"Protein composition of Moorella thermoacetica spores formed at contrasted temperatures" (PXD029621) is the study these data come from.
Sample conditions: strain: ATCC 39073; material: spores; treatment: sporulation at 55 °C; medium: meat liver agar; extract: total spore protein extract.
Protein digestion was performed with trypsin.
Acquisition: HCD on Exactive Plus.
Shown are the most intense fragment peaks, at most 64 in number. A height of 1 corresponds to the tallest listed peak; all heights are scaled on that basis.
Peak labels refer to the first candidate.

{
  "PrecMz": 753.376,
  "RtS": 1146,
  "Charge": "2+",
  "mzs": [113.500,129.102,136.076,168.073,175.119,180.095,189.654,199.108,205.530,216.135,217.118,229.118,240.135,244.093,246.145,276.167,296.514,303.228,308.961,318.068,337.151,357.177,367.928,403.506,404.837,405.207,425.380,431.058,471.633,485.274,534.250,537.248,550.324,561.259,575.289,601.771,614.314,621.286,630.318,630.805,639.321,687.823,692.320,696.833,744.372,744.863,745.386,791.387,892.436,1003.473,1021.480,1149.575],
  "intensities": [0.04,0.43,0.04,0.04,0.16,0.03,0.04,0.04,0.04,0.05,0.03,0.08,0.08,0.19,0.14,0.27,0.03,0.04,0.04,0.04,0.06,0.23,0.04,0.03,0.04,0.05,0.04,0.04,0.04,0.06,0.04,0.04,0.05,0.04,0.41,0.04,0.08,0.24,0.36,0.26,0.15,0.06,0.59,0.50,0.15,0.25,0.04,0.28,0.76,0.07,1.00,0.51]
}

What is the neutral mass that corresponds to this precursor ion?
(m/z − 1.00728) × 2 = 1504.737 Da.

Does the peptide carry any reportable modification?
The answer is no.

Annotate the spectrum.
175.119 [y1 +R]; 276.167 [y2 +T]; 405.207 [y3 +E]; 534.250 [y4 +E]; 621.286 [y5 +S]; 692.320 [y6 +A]; 791.387 [y7 +V]; 892.436 [y8 +T]; 1021.480 [y9 +E]; 1149.575 [y10 +K]; 575.289 [y10++]; 639.321 [y11++ +Q]; 696.833 [y12++ +D]; 229.118 [b2 +LD]; 357.177 [b3 +Q]; 485.274 [b4 +K]; 614.314 [b5 +E]; 1003.473 [y9-H2O]; 630.318 [y11-H2O++]; 630.805 [y11-NH3++]; 687.823 [y12-H2O++]; 744.372 [precursor-H2O++]; 744.863 [precursor-NH3++]; 244.093 [internal DQ]

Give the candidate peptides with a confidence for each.
LDQKETVASEETR
Posterior probability: 0.99

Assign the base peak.
m/z: 1021.480 | Ion: y9 | Description: the last 9 residues (ETVASEETR), charge 1+

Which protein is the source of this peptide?
Hemerythrin HHE cation binding domain protein (Moth_1931, Q2RH59), residues 262 to 274 (shared; other genes: 1).